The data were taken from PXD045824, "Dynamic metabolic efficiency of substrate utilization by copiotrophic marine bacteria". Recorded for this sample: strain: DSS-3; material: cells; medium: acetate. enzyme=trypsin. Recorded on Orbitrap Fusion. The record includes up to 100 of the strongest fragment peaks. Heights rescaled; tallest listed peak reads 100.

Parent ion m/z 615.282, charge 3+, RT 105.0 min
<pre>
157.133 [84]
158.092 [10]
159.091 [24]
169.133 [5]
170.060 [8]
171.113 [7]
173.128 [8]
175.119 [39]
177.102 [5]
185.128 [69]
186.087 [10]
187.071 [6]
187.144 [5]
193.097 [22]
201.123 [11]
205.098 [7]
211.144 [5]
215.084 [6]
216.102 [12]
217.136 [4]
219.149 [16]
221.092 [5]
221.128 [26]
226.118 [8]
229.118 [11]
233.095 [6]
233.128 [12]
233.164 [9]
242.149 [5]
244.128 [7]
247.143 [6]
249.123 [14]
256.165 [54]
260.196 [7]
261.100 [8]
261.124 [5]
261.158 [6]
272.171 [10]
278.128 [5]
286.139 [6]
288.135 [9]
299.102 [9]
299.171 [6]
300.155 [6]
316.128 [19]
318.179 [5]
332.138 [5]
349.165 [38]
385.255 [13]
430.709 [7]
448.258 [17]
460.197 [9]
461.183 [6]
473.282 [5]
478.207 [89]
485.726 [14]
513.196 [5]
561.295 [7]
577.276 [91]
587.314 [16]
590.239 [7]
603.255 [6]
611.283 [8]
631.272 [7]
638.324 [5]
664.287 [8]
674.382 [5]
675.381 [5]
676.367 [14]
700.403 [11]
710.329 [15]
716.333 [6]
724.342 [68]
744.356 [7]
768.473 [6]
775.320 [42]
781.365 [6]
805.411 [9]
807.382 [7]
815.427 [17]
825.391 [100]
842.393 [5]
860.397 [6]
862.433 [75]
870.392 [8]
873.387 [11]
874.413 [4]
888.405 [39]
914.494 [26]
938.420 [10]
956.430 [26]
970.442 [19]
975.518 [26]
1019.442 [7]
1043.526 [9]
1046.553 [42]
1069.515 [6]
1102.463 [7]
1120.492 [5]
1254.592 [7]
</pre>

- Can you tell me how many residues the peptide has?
  17 amino acid residues.

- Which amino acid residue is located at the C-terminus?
  Arginine [R].

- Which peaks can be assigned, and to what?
  175.119 = y1, 278.128 = y2, 349.165 = y3, 478.207 = y4, 577.276 = y5, 724.342 = y6, 825.391 = y7, 956.430 = y8, 1069.515 = y9, 1254.592 = y11, 590.239 = b6, 775.320 = b8, 888.405 = b9, 1019.442 = b10, 1120.492 = b11, 158.092 = y1-NH3, 261.100 = y2-NH3, 332.138 = y3-NH3, 460.197 = y4-H2O, 461.183 = y4-NH3, 807.382 = y7-H2O, 938.420 = y8-H2O, 870.392 = b9-H2O, 299.171 = int. GQL, 300.155 = int. VEA

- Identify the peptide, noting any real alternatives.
  GSSDDKGQLMTFVEACR
Confidence: 99%
Not ruled out: none

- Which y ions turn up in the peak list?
  y1, y2, y3, y4, y5, y6, y7, y8, y9 and y11.

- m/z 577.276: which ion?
  Ion y5 is the peak at m/z 577.276: the last 5 residues (VEACR), charge 1+.

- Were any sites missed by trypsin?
  The peptide has 1, after K6.

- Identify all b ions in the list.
  b6, b8, b9, b10 and b11.